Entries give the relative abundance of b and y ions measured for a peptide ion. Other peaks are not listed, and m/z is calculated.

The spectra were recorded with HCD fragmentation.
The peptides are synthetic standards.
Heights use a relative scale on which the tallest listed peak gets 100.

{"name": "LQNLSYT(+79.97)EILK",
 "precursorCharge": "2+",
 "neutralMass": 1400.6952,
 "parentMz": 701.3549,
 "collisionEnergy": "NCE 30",
 "MZ": [242.15,1160.56,356.19,933.43,147.11,1046.52,260.20,469.28,502.32],
 "i": [100,75,68,67,35,25,19,14,11],
 "label": ["b2+","y9+","b3+","y7+","y1+","y8+","y2+","b4+","y4+"]}

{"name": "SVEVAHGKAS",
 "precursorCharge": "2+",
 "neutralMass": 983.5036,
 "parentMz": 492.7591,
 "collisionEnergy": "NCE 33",
 "MZ": [187.11,798.41,570.30,316.15,499.26,362.20,399.71,449.24,106.05,177.09,440.24,623.31,285.65,305.18,415.22,808.43,335.19,250.13,486.26,680.34,879.47],
 "i": [100,92,57,55,49,35,32,15,14,14,12,11,10,10,10,8,7,5,3,3,2],
 "label": ["b2+","y8+","y6+","b3+","y5+","y4+","y8++","y9++","y1+","y2+","b9++","b6+","y6++","y3+","b4+","b8+","y7++","y5++","b5+","b7+","b9+"]}

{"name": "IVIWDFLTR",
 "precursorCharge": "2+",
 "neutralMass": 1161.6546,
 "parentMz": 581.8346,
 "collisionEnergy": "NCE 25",
 "MZ": [950.51,213.16,837.43,475.76,651.35,326.24,1049.58,536.32,276.17,389.25,512.32,175.12,419.22,525.29],
 "i": [100,69,67,42,32,15,10,9,4,3,3,2,2,2],
 "label": ["y7+","b2+","y6+","y7++","y5+","b3+","y8+","y4+","y2+","y3+","b4+","y1+","y6++","y8++"]}

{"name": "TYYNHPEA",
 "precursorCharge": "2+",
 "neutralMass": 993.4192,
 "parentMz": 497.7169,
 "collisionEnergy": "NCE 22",
 "MZ": [730.32,265.12,567.25,893.38,316.15,453.21,447.19,679.28,428.18,776.34],
 "i": [100,35,10,8,7,7,6,3,2,2],
 "label": ["y6+","b2+","y5+","y7+","y3+","y4+","y7++","b5+","b3+","b6+"]}

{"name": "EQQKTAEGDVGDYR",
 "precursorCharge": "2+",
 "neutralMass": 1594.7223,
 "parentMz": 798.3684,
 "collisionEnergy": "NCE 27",
 "MZ": [338.18,1082.47,781.35,609.30,981.43,1258.55,669.82,910.39,1210.57,987.44],
 "i": [100,67,44,33,33,33,22,22,22,11],
 "label": ["y2+","y10+","y7+","y5+","y9+","b12+","y12++","y8+","y11+","b9+"]}

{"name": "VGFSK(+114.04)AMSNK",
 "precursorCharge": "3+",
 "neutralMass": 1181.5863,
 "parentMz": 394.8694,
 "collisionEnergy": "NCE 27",
 "MZ": [550.27,479.23,348.19,513.76,147.11,879.44,440.22,157.10,261.16,542.27,792.40,396.71,304.17,391.20,704.37,131.08],
 "i": [100,71,69,47,42,40,34,28,21,19,17,11,6,6,6,2],
 "label": ["y5+","y4+","y3+","y8++","y1+","y7+","y7++","b2+","y2+","y9++","y6+","y6++","b3+","b4+","b6+","y2++"]}

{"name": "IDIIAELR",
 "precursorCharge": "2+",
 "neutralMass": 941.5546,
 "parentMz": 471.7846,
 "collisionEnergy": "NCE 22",
 "MZ": [488.28,601.37,714.45,229.12,342.20,829.48,357.73,417.25,288.20,455.29,175.12,526.32,655.37],
 "i": [100,92,72,58,50,43,22,15,10,9,3,2,1],
 "label": ["y4+","y5+","y6+","b2+","b3+","y7+","y6++","y3+","y2+","b4+","y1+","b5+","b6+"]}

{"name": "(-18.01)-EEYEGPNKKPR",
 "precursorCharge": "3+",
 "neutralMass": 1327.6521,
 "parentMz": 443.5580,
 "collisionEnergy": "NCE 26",
 "MZ": [398.74,463.26,544.80,370.23,241.08,404.15,272.17,400.27,528.36,321.71],
 "i": [100,41,35,9,8,8,6,4,2,1],
 "label": ["y7++","y8++","y9++","y6++","b2+","b3+","y2+","y3+","y4+","y5++"]}

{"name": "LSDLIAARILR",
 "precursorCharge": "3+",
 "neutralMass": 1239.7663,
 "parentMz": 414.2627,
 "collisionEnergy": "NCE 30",
 "MZ": [564.35,520.83,463.32,406.78,175.12,201.12,316.15,350.23,953.58,699.46],
 "i": [100,48,39,9,8,8,6,4,2,1],
 "label": ["y10++","y9++","y8++","y7++","y1+","b2+","b3+","y6++","b9+","y6+"]}

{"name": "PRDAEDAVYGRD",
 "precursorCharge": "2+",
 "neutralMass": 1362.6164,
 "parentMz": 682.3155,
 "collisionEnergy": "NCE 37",
 "MZ": [680.34,684.29,1110.47,854.40,995.44,254.16,755.33,615.80,369.19,510.23,795.36,1017.46,569.27,633.79,347.17,924.41,378.17,609.30,1074.49,342.65,290.15,440.23],
 "i": [100,84,42,38,37,35,33,27,21,17,16,14,11,11,10,9,8,8,5,4,3,2],
 "label": ["y6+","b6+","y10+","b8+","y9+","b2+","b7+","b11++","b3+","y4+","y7+","b9+","b5+","y11++","y3+","y8+","b7++","y5+","b10+","b6++","y2+","b4+"]}